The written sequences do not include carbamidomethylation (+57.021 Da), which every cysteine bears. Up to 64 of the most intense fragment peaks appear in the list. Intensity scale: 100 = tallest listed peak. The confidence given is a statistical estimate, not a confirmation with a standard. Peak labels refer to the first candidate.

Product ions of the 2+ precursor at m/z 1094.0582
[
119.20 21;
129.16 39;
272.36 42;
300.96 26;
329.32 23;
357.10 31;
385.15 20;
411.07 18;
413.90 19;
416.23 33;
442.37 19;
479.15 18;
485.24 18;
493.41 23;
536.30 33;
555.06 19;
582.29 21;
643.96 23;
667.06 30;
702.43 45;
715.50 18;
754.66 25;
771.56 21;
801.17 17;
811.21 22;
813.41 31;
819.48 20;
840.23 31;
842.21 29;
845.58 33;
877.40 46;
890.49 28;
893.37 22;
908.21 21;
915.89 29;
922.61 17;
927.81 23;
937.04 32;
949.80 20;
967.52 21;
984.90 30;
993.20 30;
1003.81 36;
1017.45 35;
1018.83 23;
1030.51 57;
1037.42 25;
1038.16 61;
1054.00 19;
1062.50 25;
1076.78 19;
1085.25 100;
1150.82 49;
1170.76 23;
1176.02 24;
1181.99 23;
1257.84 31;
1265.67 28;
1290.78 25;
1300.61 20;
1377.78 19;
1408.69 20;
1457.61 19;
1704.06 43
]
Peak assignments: y3 = 416.23; y8 = 845.58; y10 = 1017.45; y12 = 1290.78; y17^2 = 915.89; y20^2 = 1037.42; b4 = 357.10; b5 = 485.24; b6 = 582.29; b11 = 1170.76; b14 = 1457.61; b10-NH3 = 967.52; precursor-H2O^2 = 1085.25
Best match: IGGEKPDTVSWATDLSGGIQR, probability 0.99
Calculated mass: 2186.0968 Da
Explained intensity: 23%
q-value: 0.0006
Observed mass: 2186.102 Da
Order taken from the database: G2-E4, D7-V9, S10-W11, A12-T13, L15-G18, I19-R21

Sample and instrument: Taxon: Methylorubrum extorquens PA1. The sample: strain: PA1; material: bacterial cells. Digestion was done with trypsin. Setup: Orbitrap Fusion, HCD. Fragment masses are of low resolution, good to about 0.5 m/z.